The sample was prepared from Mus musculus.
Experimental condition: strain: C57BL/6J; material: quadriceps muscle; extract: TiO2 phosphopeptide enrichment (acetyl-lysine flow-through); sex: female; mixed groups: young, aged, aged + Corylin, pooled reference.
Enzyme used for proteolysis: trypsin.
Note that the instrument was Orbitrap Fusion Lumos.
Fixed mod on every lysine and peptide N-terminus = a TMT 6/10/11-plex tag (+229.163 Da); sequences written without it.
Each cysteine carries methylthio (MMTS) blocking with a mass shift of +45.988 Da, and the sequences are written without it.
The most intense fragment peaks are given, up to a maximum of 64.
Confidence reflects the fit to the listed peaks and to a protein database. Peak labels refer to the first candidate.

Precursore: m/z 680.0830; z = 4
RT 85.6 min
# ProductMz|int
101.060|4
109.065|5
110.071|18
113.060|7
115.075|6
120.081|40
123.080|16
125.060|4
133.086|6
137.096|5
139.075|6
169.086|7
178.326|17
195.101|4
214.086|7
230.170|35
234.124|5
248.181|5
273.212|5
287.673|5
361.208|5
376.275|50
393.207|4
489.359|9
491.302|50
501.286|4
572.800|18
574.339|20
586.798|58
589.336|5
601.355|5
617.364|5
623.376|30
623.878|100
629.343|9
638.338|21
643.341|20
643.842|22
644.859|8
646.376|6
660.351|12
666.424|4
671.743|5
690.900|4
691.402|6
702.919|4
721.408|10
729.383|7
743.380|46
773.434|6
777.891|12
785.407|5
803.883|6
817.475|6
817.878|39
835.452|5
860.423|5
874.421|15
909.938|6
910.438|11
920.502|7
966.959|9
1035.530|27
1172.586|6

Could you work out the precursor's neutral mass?
From (m/z − 1.00728) × 4 we get 2716.303 Da.

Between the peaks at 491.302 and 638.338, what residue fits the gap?
A difference of 147.036 is observed; it matches methionine (M) with oxidation, residue mass 147.035.

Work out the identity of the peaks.
ion	m/z
y1 +K	376.275
y2 +D	491.302
y3 +M(ox)	638.338
y4 +F	785.407
y4^2	393.207
b5	660.351
b6 +L	773.434
b7 +F	920.502
b8 +D	1035.530
b9 +H	1172.586
b9^2	586.798
b10^2 +I	643.341
b12^2 +AE	743.380
b13^2 +C	817.878
b14^2 +L	874.421
b15^2 +A	909.938
b16^2 +N	966.959
y3-64	574.339
y4-64	721.408
y4-64^2	361.208
y5-64	835.452
H immonium	110.071
F immonium	120.081
whole tag	230.170
b10^2+i	643.842
b15^2+i	910.438

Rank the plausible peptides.
GSGTQLFDHIAECLANFM(ox)DK (confidence 99%)

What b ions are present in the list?
b5, b6, b7, b8, b9, b10, b12, b13, b14, b15 and b16.